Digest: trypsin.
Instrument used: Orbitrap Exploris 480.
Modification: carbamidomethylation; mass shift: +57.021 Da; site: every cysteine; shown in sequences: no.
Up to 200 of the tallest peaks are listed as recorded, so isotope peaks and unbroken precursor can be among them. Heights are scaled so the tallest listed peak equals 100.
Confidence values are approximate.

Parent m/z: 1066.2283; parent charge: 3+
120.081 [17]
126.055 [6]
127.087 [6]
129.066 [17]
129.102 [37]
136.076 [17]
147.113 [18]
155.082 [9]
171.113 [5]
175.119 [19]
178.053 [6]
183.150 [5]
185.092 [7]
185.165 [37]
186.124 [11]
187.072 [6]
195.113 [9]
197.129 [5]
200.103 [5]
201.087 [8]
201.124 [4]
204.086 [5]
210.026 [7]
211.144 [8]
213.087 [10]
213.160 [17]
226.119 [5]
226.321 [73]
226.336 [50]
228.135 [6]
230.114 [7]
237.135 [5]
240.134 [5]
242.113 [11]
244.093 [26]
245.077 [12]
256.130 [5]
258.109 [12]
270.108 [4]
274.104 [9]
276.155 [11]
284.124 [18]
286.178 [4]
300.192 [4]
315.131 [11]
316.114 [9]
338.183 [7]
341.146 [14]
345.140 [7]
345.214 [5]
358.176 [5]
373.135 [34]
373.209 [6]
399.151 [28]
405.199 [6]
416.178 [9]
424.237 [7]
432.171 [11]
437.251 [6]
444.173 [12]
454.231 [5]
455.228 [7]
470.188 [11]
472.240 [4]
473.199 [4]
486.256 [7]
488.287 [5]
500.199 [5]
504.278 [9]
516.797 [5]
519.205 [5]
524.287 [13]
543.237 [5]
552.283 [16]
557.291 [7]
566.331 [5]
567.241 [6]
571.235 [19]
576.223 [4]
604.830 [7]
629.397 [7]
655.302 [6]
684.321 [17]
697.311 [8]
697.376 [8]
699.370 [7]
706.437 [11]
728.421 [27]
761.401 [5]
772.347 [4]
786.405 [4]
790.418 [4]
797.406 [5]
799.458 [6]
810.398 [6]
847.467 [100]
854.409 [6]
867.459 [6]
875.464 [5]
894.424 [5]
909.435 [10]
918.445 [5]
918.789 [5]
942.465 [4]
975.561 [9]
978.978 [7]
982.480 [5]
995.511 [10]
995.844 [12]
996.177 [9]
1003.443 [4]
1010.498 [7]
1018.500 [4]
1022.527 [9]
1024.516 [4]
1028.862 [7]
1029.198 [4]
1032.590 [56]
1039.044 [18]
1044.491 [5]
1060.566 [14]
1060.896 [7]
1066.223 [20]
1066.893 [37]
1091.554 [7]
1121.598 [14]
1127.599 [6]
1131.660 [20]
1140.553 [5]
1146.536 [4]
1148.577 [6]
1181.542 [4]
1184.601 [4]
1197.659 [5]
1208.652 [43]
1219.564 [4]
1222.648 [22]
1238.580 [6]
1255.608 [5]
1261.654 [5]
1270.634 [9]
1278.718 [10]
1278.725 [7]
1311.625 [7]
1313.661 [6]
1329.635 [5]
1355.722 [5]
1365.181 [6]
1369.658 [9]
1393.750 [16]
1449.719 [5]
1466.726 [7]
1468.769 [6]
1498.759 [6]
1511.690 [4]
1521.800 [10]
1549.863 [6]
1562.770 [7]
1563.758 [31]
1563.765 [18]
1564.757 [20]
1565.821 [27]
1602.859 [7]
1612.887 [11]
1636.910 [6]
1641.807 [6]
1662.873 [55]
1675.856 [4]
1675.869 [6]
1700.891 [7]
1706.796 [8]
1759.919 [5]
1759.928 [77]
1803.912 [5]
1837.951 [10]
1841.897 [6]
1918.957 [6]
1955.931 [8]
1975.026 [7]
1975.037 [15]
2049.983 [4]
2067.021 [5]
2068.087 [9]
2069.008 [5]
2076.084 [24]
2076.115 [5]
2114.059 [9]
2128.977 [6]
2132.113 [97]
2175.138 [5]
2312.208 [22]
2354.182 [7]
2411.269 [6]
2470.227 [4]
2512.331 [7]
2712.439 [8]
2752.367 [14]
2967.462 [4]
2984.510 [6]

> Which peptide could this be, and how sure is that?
{"IVSGEAQTVHVTPENLQDFVGKPVFTVER": 0.99}

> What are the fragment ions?
imm F at 120.081 | y1+ at 175.119 | a2+ at 185.165 | b2+ at 213.160 | int(GEA) at 258.109 | int(SGE) at 274.104 | b3+ at 300.192 | int(TVH) at 338.183 | int(PEN) at 341.146 | int(SGEA) at 345.140 | y7++ at 424.237 | int(TVHV) at 437.251 | int(PENL) at 454.231 | b5+ at 486.256 | y8++ at 488.287 | y4+ at 504.278 | y9++ at 516.797 | b6+ at 557.291 | y10++ at 566.331 | int(PENLQD) at 697.311 | y12++ at 697.376 | y13++ at 761.401 | b8+ at 786.405 | y7+ at 847.467 | b9-H2O+ at 867.459 | y8+ at 975.561 | y27+++ at 995.511 | y27+++ isotope at 995.844 | y27+++ 2nd isotope at 996.177 | b10+ at 1022.527 | b19-H2O++ at 1024.516 | y9+ at 1032.590 | parent-NH3+++ at 1060.566 | parent-NH3+++ isotope at 1060.896 | parent+++ at 1066.223 | b11+ at 1121.598 | y10+ at 1131.660 | b12+ at 1222.648 | y11+ at 1278.718 | y12+ at 1393.750 | y13+ at 1521.800 | b15+ at 1562.770 | b16+ at 1675.869 | b17+ at 1803.912 | b18+ at 1918.957 | y17+ at 1975.026 | y18+ at 2076.084 | y19+ at 2175.138 | y20+ at 2312.208 | y21+ at 2411.269 | y22+ at 2512.331 | y27-NH3+ at 2967.462 | y27+ at 2984.510